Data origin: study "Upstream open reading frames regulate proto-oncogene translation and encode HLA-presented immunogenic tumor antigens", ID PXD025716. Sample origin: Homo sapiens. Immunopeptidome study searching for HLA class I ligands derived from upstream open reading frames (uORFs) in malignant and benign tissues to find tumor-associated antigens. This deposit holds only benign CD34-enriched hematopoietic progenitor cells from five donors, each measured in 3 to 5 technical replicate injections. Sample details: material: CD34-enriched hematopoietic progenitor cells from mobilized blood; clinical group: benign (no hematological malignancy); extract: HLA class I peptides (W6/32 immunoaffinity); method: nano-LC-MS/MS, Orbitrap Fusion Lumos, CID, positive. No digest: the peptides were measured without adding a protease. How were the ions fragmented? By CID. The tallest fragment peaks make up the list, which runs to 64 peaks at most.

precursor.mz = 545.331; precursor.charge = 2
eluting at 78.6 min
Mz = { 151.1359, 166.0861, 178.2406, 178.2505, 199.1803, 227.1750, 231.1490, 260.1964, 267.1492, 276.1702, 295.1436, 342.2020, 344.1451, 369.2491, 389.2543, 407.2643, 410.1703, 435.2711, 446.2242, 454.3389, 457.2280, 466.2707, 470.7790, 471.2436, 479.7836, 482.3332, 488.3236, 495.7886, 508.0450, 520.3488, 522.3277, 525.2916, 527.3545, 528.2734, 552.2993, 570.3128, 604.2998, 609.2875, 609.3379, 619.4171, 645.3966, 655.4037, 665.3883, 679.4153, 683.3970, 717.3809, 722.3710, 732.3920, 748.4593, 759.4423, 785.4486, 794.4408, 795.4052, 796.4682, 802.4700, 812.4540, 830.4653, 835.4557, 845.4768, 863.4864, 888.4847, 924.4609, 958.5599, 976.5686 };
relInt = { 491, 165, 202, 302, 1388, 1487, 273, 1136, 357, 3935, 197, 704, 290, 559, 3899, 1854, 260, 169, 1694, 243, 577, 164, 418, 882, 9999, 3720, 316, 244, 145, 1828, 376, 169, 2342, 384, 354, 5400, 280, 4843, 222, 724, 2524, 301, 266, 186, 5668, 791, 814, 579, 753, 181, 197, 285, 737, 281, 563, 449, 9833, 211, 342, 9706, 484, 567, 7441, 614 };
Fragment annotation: a_2 199.1803 | b_2 227.1750 | y_2 260.1964 | int FK 276.1702 | b_3 342.2020 | int DEV 344.1451 | y_3-H2O 389.2543 | y_3 407.2643 | int LDEV 457.2280 | b_8-H2O^2 470.7790 | b_4 471.2436 | b_8^2 479.7836 | int VIFK 488.3236 | y_4 520.3488 | b_5-H2O 552.2993 | b_5 570.3128 | y_5 619.4171 | a_6 655.4037 | b_6-H2O 665.3883 | b_6 683.3970 | y_6 748.4593 | a_7 802.4700 | b_7-H2O 812.4540 | b_7 830.4653 | y_7-H2O 845.4768 | y_7 863.4864 | b_8 958.5599 | y_8 976.5686
Suggested sequence: ILDEVIFKL, almost certain
Modifications: none
Formula: C53H88N10O14
Calculated mass: 1088.6481 Da
Bonds covered: 8 of 8
Stretches of unproven order: none